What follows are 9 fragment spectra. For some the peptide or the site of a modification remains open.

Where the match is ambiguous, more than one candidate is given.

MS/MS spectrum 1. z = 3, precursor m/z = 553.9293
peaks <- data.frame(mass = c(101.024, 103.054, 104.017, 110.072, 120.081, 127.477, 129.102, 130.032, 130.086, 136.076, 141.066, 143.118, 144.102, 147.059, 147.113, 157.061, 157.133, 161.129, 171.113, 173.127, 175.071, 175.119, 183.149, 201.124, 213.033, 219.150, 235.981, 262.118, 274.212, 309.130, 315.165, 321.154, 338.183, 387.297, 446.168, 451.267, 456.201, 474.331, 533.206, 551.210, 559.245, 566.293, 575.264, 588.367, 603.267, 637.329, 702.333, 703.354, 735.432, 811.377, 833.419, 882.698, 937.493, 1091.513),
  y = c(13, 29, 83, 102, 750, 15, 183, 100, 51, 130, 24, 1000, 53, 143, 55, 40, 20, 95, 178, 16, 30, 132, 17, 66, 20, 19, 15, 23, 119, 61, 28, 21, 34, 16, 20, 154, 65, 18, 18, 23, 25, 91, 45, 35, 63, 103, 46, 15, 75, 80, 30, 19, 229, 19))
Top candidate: NGHFFVFC[+71.0371]ADLYR - 0.90
Labelled peaks: 175.119: y1, 338.183: y2, 451.267: y3, 566.293: y4, 637.329: y5, 811.377: y6, 309.130: b3, 456.201: b4, 603.267: b5, 702.333: b6, 321.154: y2-NH3, 110.072: immonium H, 120.081: immonium F, 136.076: immonium Y

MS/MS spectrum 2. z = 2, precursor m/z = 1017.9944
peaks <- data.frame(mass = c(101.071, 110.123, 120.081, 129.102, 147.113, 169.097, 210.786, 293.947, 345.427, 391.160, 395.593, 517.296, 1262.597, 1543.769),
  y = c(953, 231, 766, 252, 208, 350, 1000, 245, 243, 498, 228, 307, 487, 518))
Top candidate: FDQTPALNQTC[+71.0371]DIGEIAK - 0.90
Labelled peaks: 147.113: y1, 517.296: y5, 1262.597: y11, 1543.769: y14, 391.160: b3, 129.102: y1-H2O, 169.097: internal-PA, 101.071: immonium Q, 120.081: immonium F

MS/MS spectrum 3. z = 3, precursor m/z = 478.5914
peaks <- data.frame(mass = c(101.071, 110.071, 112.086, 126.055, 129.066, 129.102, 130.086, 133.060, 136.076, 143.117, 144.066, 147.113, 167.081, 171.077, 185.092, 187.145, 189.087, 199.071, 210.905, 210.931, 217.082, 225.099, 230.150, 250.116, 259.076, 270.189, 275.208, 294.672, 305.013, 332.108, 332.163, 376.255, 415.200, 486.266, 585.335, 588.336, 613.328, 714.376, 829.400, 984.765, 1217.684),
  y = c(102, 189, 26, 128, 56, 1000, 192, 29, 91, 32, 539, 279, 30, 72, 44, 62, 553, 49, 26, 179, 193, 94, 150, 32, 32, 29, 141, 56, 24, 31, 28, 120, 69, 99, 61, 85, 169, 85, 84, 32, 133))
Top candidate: DTLRVEDQTTKK - 0.99
Labelled peaks: 147.113: y1, 275.208: y2, 376.255: y3, 1217.684: y10, 217.082: b2, 486.266: b4, 585.335: b5, 714.376: b6, 829.400: b7, 415.200: b7²⁺, 129.102: y1-H2O, 130.086: y1-NH3, 230.150: y4-H2O²⁺, 588.336: y5-NH3, 294.672: y5-NH3²⁺, 199.071: b2-H2O, 189.087: a2, 101.071: immonium Q, 112.086: immonium R-NH3

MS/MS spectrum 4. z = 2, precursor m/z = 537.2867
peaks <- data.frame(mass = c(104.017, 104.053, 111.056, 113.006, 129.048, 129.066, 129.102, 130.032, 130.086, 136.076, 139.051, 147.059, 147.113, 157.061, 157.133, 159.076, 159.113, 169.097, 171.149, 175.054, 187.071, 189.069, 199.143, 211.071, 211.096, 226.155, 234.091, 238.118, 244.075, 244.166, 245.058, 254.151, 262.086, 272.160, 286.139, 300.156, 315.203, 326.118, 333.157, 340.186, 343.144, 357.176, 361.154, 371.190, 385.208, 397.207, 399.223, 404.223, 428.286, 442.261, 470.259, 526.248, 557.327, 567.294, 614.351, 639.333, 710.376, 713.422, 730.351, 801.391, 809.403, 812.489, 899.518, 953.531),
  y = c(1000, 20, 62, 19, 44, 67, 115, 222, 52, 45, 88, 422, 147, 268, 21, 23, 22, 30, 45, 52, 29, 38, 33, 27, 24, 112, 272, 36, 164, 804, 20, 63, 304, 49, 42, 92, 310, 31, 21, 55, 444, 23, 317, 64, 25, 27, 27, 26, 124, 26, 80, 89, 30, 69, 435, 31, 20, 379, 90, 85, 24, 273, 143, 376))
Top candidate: C[+71.0371]SVVGEIAPK - 0.90
Labelled peaks: 147.113: y1, 244.166: y2, 315.203: y3, 428.286: y4, 557.327: y5, 614.351: y6, 713.422: y7, 812.489: y8, 899.518: y9, 262.086: b2, 361.154: b3, 129.102: y1-H2O, 130.086: y1-NH3, 226.155: y2-H2O, 244.075: b2-H2O, 343.144: b3-H2O, 147.059: a1, 234.091: a2, 333.157: a3, 159.076: internal-GE-CO, 169.097: internal-AP, 171.149: internal-VV-CO, 187.071: internal-GE, 199.143: internal-VV, 286.139: internal-VGE, 300.156: internal-GEI, 371.190: internal-GEIA, 385.208: internal-VVGE, 399.223: internal-VGEI

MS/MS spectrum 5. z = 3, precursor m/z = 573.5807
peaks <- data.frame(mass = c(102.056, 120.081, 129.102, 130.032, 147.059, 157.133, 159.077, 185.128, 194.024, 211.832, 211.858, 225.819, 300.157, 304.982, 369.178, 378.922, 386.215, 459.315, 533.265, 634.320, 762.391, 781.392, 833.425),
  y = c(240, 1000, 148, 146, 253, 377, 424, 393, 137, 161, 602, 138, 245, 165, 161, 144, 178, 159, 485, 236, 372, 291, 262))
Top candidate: TGSTDSAGSC[+71.0371]FTGTAER - 0.90
Labelled peaks: 533.265: y5, 634.320: y6, 781.392: y7, 159.077: b2, 102.056: immonium E, 120.081: immonium F

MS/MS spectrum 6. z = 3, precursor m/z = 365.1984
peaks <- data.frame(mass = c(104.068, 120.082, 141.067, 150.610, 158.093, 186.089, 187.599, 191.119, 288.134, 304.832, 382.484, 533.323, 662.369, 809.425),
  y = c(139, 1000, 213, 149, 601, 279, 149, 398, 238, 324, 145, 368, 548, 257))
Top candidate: VNAFEMVRK - 0.90
Labelled peaks: 533.323: y4, 662.369: y5, 809.425: y6, 158.093: internal-NA-CO, 186.089: internal-NA, 120.082: immonium F

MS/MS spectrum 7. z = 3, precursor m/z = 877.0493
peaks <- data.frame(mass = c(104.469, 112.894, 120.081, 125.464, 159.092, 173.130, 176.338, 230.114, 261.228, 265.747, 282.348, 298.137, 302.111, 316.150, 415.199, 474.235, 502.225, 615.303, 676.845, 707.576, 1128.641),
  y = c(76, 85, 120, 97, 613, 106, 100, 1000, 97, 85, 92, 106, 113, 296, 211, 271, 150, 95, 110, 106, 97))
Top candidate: WDESDNLLYVDHFNENMQMTK - 0.60
Labelled peaks: 302.111: b2, 120.081: immonium F, 159.092: immonium W

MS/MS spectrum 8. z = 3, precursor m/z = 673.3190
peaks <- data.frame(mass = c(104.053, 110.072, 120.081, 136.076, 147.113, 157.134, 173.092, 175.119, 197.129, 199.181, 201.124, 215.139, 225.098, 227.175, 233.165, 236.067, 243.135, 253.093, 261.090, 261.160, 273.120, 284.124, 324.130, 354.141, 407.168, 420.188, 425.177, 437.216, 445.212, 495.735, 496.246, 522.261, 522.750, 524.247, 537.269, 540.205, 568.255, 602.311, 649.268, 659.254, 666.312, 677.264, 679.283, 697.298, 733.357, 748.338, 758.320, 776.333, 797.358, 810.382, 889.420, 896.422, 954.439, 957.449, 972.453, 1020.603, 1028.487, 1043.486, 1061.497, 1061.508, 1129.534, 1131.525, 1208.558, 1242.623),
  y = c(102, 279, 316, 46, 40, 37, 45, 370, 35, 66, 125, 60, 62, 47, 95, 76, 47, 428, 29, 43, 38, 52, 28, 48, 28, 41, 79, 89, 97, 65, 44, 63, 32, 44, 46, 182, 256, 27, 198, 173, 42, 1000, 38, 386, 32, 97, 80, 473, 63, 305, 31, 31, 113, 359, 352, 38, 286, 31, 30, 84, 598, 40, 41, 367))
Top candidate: DHTADHVITAFIEMFDR - 0.99
Labelled peaks: 175.119: y1, 437.216: y3, 568.255: y4, 697.298: y5, 810.382: y6, 957.449: y7, 1028.487: y8, 1129.534: y9, 1242.623: y10, 253.093: b2, 354.141: b3, 425.177: b4, 540.205: b5, 677.264: b6, 776.333: b7, 889.420: b8, 445.212: b8²⁺, 495.735: b9²⁺, 1061.497: b10, 273.120: y2-NH3, 420.188: y3-NH3, 679.283: y5-H2O, 407.168: b4-H2O, 659.254: b6-H2O, 758.320: b7-H2O, 972.453: b9-H2O, 1043.486: b10-H2O, 225.098: a2, 649.268: a6, 748.338: a7, 173.092: internal-TA, 197.129: internal-IT-H2O, 215.139: internal-IT, 233.165: internal-FI-CO, 243.135: internal-IE, 261.090: internal-EM, 261.160: internal-FI, 324.130: internal-ADH, 104.053: immonium M, 110.072: immonium H, 120.081: immonium F

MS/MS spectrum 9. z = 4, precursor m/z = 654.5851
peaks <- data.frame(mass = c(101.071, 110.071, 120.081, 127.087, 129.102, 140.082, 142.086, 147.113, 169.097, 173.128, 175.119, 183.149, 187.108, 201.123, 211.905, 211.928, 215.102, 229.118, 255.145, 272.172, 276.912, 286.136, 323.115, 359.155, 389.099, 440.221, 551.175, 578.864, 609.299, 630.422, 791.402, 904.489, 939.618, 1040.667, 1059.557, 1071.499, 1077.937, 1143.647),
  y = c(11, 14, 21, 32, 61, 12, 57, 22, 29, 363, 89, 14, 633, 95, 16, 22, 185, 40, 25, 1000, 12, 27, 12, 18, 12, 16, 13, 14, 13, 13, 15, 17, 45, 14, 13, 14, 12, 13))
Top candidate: DVAGADEEKQELVEVVEFLKDPR - 0.60
Labelled peaks: 175.119: y1, 272.172: y2, 904.489: y7, 215.102: b2, 286.136: b3, 255.145: y2-NH3, 187.108: a2, 201.123: internal-VE-CO, 229.118: internal-VE, 101.071: immonium Q, 120.081: immonium F

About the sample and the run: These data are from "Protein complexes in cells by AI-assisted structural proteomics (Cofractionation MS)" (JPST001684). The sample was obtained from Bacillus subtilis subsp. subtilis str. 168. Proteolysis was carried out with trypsin. What were the spectra measured on? Q Exactive.